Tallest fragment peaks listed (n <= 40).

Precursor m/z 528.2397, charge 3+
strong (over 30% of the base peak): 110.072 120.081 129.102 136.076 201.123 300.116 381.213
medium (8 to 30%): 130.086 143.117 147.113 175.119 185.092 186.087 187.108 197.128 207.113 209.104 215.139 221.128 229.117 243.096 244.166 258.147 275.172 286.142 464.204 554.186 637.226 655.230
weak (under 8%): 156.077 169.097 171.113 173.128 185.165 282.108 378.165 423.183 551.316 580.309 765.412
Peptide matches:
* HADDDTYDVYLQK (99%)
Modified residues: none | Formula: C69H99N17O26 | Precursor mass error: +1.6 ppm | Intensity explained: 42% | Protein match: PAW domain-containing protein (CELE_Y50D4B.4, A0A0K3ASH9) | Location: 487-499 | Species: Caenorhabditis elegans | Measured neutral mass: 1581.697 Da | Order taken from the database: H1-A2, D8-V9, Y10-L11
Explained peaks:
* 136.076 = imm(Y)
* 110.072 = imm(H)
* 129.102 = y1-H2O
* 147.113 = y1
* 130.086 = y1-NH3
* 554.186 = b5
* 209.104 = b2
* 258.147 = y2-NH3
* 655.230 = b6
* 275.172 = y2
* 637.226 = b6-H2O
* 551.316 = y4
* 378.165 = int. YDV
* 765.412 = y6

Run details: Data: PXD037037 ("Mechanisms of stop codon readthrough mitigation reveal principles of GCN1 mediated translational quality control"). Species listed for the study: Caenorhabditis elegans and Homo sapiens. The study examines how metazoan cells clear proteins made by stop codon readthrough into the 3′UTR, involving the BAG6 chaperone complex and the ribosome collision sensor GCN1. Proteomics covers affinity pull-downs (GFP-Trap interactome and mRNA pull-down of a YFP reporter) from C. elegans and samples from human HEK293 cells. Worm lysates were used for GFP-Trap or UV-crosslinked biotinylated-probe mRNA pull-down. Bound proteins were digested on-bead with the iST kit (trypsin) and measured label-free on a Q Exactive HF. Protease used: trypsin. These are HCD spectra acquired on Q Exactive HF.